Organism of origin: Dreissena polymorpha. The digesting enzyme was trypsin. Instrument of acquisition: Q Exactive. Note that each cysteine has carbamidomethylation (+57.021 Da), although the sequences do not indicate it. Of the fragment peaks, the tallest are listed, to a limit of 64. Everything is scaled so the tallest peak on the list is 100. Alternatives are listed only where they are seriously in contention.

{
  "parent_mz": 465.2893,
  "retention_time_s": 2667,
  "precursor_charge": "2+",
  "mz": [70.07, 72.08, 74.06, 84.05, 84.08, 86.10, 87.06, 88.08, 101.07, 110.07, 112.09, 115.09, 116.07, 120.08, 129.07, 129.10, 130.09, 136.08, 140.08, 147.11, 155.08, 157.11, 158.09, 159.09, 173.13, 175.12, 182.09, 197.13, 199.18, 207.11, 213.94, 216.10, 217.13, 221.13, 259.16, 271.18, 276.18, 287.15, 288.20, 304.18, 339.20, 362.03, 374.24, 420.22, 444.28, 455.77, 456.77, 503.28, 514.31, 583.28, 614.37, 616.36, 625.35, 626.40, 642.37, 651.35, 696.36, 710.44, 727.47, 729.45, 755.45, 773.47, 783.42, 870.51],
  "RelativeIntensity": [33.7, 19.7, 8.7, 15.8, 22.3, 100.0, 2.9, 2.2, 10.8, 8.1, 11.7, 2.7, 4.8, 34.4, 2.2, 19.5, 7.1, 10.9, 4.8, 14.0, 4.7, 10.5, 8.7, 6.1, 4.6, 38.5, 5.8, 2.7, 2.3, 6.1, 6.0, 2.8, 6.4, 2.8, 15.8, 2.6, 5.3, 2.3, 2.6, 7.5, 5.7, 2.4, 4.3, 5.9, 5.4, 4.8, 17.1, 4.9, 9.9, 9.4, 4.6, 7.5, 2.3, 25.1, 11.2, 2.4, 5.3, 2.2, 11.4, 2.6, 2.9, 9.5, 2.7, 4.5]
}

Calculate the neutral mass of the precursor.
It is 928.564 Da, since (m/z − 1.00728) × 2 gives that value.

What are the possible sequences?
RFPLQLR (0.99)

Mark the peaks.
86.10	immonium L/I
175.12	y1+
120.08	immonium F
70.07	immonium P
626.40	y5+
456.77	precursor-NH3++
84.05	immonium Q-NH3
112.09	immonium R-NH3
642.37	b5+
101.07	immonium Q
157.11	y1-H2O+
514.31	b4+
773.47	y6+
158.09	y1-NH3+
304.18	b2+
339.20	int PLQ
276.18	a2+
614.37	a5+
755.45	b6+
271.18	y2-NH3+
288.20	y2+
287.15	b2-NH3+
625.35	b5-NH3+